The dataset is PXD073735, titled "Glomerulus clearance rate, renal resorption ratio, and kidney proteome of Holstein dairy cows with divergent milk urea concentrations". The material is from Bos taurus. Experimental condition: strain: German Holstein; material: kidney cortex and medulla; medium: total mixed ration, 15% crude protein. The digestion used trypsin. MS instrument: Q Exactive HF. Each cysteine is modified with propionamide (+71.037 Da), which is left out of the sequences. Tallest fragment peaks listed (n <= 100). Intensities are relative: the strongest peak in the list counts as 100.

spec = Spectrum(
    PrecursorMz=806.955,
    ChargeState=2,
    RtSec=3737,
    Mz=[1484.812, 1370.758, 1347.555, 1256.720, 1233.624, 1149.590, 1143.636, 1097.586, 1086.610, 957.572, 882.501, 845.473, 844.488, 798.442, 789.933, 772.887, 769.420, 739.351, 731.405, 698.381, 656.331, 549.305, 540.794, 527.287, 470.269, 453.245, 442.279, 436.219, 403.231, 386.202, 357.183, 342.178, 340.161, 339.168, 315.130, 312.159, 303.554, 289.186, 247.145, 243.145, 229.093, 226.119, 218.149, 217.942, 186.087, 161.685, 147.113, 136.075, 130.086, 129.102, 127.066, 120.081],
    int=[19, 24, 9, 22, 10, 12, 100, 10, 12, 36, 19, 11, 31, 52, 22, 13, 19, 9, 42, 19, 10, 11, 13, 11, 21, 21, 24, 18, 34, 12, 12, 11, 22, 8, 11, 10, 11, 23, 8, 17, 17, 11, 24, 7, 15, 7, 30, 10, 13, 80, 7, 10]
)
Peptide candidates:
1. KNNLGELINTLNAAK: near certain
Share of listed intensity explained: 81%; Protein: Triosephosphate isomerase (TPI1, Q5E956); Taxon: Bos taurus; Measured neutral mass: 1611.895 Da; Order taken from the database: N9-T10
Interpreted peaks:
147.113	y1
218.149	y2
289.186	y3
403.231	y4
731.405	y7
844.488	y8
957.572	y9
1086.610	y10
1143.636	y11
1256.720	y12
1370.758	y13
1484.812	y14
243.145	b2
357.183	b3
470.269	b4
527.287	b5
656.331	b6
769.420	b7
882.501	b8
1097.586	b10
549.305	b10 2+
698.381	b13 2+
129.102	y1-H2O
130.086	y1-NH3
386.202	y4-NH3
226.119	b2-NH3
340.161	b3-NH3
453.245	b4-NH3
540.794	b10-NH3 2+
442.279	a4
798.442	p-NH3 2+
186.087	int. NA
229.093	int. NN
342.178	int. NNL